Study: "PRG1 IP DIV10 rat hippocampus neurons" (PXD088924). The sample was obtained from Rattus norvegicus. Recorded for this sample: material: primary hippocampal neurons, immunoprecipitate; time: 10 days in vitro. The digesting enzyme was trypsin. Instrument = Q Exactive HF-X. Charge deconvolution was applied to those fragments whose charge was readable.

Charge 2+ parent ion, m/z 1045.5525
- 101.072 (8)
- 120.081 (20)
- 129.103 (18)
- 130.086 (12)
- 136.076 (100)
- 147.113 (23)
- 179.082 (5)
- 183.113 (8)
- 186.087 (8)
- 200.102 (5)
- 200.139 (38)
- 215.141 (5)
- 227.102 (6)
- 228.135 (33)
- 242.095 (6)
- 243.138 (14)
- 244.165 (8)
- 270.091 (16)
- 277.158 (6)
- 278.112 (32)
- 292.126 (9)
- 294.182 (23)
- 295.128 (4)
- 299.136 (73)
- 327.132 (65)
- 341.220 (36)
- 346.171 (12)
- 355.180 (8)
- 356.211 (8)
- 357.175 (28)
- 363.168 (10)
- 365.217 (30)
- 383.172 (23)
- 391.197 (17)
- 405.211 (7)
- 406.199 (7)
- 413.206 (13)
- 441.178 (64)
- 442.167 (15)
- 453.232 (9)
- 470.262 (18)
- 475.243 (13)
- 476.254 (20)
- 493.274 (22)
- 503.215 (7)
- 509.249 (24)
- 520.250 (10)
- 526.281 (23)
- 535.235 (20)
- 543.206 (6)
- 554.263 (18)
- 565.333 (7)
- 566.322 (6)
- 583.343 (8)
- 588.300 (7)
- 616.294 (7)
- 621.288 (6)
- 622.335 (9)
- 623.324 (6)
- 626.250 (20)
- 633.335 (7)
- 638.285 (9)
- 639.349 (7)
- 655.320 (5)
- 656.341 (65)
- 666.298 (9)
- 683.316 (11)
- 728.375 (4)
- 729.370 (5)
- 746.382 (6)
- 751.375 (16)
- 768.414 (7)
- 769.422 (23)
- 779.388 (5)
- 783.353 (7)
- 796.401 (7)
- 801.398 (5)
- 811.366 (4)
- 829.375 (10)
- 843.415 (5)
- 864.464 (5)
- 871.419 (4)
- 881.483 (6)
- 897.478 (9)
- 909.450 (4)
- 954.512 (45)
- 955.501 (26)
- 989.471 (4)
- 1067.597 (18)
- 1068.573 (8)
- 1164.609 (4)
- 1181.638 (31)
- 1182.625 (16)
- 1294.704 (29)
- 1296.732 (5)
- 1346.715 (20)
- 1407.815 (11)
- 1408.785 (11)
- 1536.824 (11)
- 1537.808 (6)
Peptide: YYNIELLNLGQIYQAFK
Estimated confidence: 99%
Modifications: none
Molecular formula: C100H148N22O27
Precursor error: +1.0 ppm
From protein: GPI inositol-deacylase (Pgap1, Q765A7)
Residues: 490-506
Observed mass: 2089.090 Da
Order not fixed by the main ion series: none
Annotated peaks: 101.072: imm Q; 120.081: imm F; 129.103: y1-H2O; 130.086: y1-NH3; 136.076: imm Y; 147.113: y1; 186.087: internal-GQ; 200.102: internal-QA; 200.139: internal-NI-CO; 228.135: internal-NI; 277.158: y2-NH3; 278.112: internal-YN; 294.182: y2; 299.136: a2; 327.132: b2; 341.220: internal-LLN; 357.175: internal-NIE; 363.168: internal-YQA; 365.217: y3; 391.197: internal-YNI; 405.211: internal-QIY; 441.178: b3; 470.262: internal-NIEL; 476.254: y4-NH3; 493.274: y4; 554.263: b4; 639.349: y11-NH3²⁺; 656.341: y5; 683.316: b5; 769.422: y6; 796.401: b6; 897.478: y7; 954.512: y8; 955.501: y16-NH3²⁺; 1067.597: y9; 1164.609: y10-NH3; 1181.638: y10; 1294.704: y11; 1407.815: y12; 1536.824: y13